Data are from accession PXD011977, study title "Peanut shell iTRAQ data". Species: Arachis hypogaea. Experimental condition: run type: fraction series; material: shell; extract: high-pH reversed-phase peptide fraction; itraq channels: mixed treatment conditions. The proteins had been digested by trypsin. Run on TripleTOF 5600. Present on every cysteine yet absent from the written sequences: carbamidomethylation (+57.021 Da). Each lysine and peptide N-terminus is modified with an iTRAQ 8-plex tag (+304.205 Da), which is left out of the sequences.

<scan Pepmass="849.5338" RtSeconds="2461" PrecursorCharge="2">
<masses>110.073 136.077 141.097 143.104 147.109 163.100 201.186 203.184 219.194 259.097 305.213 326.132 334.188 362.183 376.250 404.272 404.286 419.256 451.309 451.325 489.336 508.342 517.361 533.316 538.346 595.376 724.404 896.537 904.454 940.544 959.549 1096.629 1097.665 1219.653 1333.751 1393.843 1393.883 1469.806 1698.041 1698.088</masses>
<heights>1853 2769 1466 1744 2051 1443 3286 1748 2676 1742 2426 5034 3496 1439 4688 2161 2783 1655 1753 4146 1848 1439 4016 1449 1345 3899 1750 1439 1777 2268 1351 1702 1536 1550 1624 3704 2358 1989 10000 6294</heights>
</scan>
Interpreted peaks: 305.213 [intact tag], 376.250 [b1+], 451.325 [y1+], 538.346 [y2+], 595.376 [y3+], 896.537 [y6+]
Likeliest peptide: AGLRVTTVGSK at M+1 (75%)